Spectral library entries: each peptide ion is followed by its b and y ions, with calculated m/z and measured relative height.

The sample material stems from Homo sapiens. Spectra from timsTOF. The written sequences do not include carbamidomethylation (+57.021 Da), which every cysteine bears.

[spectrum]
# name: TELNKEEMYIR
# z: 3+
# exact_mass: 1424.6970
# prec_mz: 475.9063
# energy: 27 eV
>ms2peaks
• 231.098 72 [b2]
• 288.203 52 [y2]
• 344.182 66 [b3]
• 451.266 64 [y3]
• 458.225 42 [b4]
• 484.747 78 [y7++]
• 541.769 63 [y8++]
• 582.307 64 [y4]
• 586.320 46 [b5]
• 598.311 100 [y9++]
• 662.832 49 [y10++]
• 711.349 48 [y5]
• 715.362 19 [b6]
• 840.392 64 [y6]
• 844.405 51 [b7]
• 968.487 34 [y7]
• 1082.530 23 [y8]

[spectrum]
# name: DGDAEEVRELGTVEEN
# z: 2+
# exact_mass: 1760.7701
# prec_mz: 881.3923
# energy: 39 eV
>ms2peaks
• 391.146 39 [y3]
• 488.162 28 [b5]
• 490.214 43 [y4]
• 591.262 40 [y5]
• 617.205 100 [b6]
• 648.284 44 [y6]
• 716.273 70 [b7]
• 761.368 22 [y7]
• 872.374 38 [b8]
• 1046.511 28 [y9]
• 1114.501 52 [b10]
• 1145.580 39 [y10]
• 1171.523 57 [b11]
• 1272.570 35 [b12]
• 1274.622 28 [y11]
• 1371.639 43 [b13]
• 1403.665 33 [y12]

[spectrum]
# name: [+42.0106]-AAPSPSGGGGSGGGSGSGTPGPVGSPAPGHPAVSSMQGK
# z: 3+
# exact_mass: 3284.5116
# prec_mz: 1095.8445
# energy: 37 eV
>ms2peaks
• 369.177 75 [b4]
• 553.262 56 [b6]
• 598.298 46 [y12++]
• 637.297 37 [y6]
• 682.343 97 [y14++]
• 754.370 45 [y16++]
• 852.430 93 [y18++]
• 904.456 57 [y9]
• 925.401 54 [b12]
• 929.467 100 [y20++]
• 979.991 37 [y21++]
• 1183.497 55 [b16]
• 1253.093 72 [y29++]
• 1270.529 47 [b17]
• 1281.604 58 [y30++]
• 1338.625 54 [y32++]
• 1410.652 43 [y34++]
• 1428.599 32 [b19]
• 1459.178 32 [y35++]
• 1502.694 52 [y36++]
• 1551.221 51 [y37++]

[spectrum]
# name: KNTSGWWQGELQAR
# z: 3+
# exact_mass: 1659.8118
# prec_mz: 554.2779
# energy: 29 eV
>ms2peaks
• 430.706 41 [b7++]
• 487.299 52 [y4]
• 616.341 100 [y5]
• 673.363 23 [y6]
• 674.326 40 [b6]
• 743.857 60 [b13++]
• 801.421 29 [y7]
• 860.405 60 [b7]

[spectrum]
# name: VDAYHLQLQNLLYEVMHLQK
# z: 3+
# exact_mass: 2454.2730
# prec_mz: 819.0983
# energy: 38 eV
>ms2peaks
• 275.171 35 [y2]
• 388.255 63 [y3]
• 442.737 55 [y7++]
• 524.268 27 [y8++]
• 525.314 97 [y4]
• 534.777 68 [b9++]
• 586.262 28 [b5]
• 591.799 100 [b10++]
• 648.341 71 [b11++]
• 656.355 57 [y5]
• 699.346 59 [b6]
• 704.883 32 [b12++]
• 755.423 83 [y6]
• 758.403 53 [y12++]
• 786.414 66 [b13++]
• 814.945 55 [y13++]
• 827.405 29 [b7]
• 850.936 30 [b14++]
• 884.466 48 [y7]
• 900.470 55 [b15++]
• 940.489 34 [b8]
• 1004.046 32 [y16++]
• 1034.520 55 [b17++]
• 1047.529 18 [y8]
• 1068.547 22 [b9]
• 1091.062 44 [b18++]
• 1121.096 58 [y18++]
• 1160.613 31 [y9]
• 1182.590 22 [b10]
• 1295.674 16 [b11]
• 1387.740 12 [y11]
• 1408.758 23 [b12]

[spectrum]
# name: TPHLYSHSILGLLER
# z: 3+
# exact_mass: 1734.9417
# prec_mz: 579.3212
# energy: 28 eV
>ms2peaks
• 418.706 91 [b7++]
• 462.222 78 [b8++]
• 530.330 54 [y4]
• 575.306 100 [b10++]
• 587.351 42 [y5]
• 644.356 50 [y11++]
• 700.435 46 [y6]
• 769.428 41 [y13++]
• 813.519 55 [y7]
• 900.551 29 [y8]
• 1124.642 35 [y10]
• 1206.627 39 [b11]

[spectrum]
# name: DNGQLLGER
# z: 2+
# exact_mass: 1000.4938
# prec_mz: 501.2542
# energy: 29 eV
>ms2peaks
• 415.157 9 [b4]
• 474.267 26 [y4]
• 528.241 6 [b5]
• 587.351 100 [y5]
• 641.325 6 [b6]
• 698.347 5 [b7]
• 827.389 4 [b8]

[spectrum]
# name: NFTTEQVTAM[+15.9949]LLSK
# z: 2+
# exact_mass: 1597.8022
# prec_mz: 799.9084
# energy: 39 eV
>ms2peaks
• 234.145 44 [y2]
• 262.119 21 [b2]
• 347.229 38 [y3]
• 363.166 38 [b3]
• 460.313 38 [y4]
• 464.214 16 [b4]
• 593.257 31 [b5]
• 607.348 39 [y5]
• 678.385 21 [y6]
• 721.315 56 [b6]
• 779.433 100 [y7]
• 820.384 34 [b7]
• 878.502 37 [y8]
• 921.431 34 [b8]
• 992.468 16 [b9]
• 1006.560 51 [y9]
• 1135.603 18 [y10]
• 1236.650 25 [y11]
• 1252.588 61 [b11]
• 1337.698 17 [y12]
• 1365.672 18 [b12]

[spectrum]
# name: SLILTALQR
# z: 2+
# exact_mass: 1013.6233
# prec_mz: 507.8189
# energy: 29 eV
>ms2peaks
• 201.123 17 [b2]
• 303.178 12 [y2]
• 314.207 18 [b3]
• 416.262 8 [y3]
• 427.292 9 [b4]
• 487.299 25 [y4]
• 528.339 12 [b5]
• 588.346 63 [y5]
• 599.376 9 [b6]
• 701.430 100 [y6]
• 814.515 53 [y7]
• 927.599 11 [y8]

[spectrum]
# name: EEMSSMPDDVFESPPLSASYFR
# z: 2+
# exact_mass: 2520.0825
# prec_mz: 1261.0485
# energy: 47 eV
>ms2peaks
• 390.133 54 [b3]
• 564.197 79 [b5]
• 572.283 87 [y4]
• 643.320 37 [y5]
• 695.237 58 [b6]
• 730.352 44 [y6]
• 940.489 74 [y8]
• 1022.344 100 [b9]
• 1037.542 40 [y9]
• 1124.573 47 [y10]
• 1268.481 42 [b11]
• 1397.524 47 [b12]
• 1484.556 36 [b13]